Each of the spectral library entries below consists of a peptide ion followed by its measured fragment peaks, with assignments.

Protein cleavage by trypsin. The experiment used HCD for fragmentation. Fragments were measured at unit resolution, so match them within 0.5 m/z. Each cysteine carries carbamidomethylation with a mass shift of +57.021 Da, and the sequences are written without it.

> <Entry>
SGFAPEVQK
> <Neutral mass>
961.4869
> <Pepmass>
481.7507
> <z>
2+
MZ  rel. int.  label
117.1  5  a2
120.1  100  imm F
121.1  9
129.2  7  y1-H2O
130.1  3
145.1  5  b2
147.1  5  y1
169.1  2
177.1  4
178.1  6
191.2  5
199.2  5
205.1  5
210.0  3
211.1  3
227.1  16
228.1  6
229.2  2
239.2  3
240.2  3
247.1  3
257.2  8  y2-H2O
258.2  14  y2-NH3
275.2  8  y2
292.2  8  b3
298.1  6
300.7  5  y5^2
326.2  10
339.2  2
345.2  4  b4-H2O
369.3  3
374.3  10  y3
375.3  3  y3 iso1
454.2  6
455.2  2
503.4  5  y4
600.5  18  y5
601.5  7  y5 iso1
671.5  9  y6
672.4  5  y6 iso1
Assignment confidence: high

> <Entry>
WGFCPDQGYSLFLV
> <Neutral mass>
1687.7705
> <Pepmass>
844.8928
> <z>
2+
MZ  rel. int.  label
136.1  41  imm Y
159.1  27
173.1  22
178.1  31
201.2  26
213.1  21  y2-H2O
230.1  19
231.3  90  y2
233.1  100
244.2  30  b2
261.2  38
308.2  22
341.1  38
341.6  19
363.2  21  a3
373.1  21
378.3  19  y3
391.3  32  b3
398.2  23
400.3  19
408.3  19
415.1  28
475.1  25
501.3  28
516.2  25
523.2  25  a4
533.3  19  b4-H2O
534.2  23
551.3  23  b4
561.4  22  y5-NH3
630.3  24  b5-H2O
648.3  35  b5
774.9  27
891.4  31  b7
892.5  25
931.6  21
948.5  51  b8
971.5  20
1180.6  21  b10-H2O
1181.6  30
Assignment confidence: high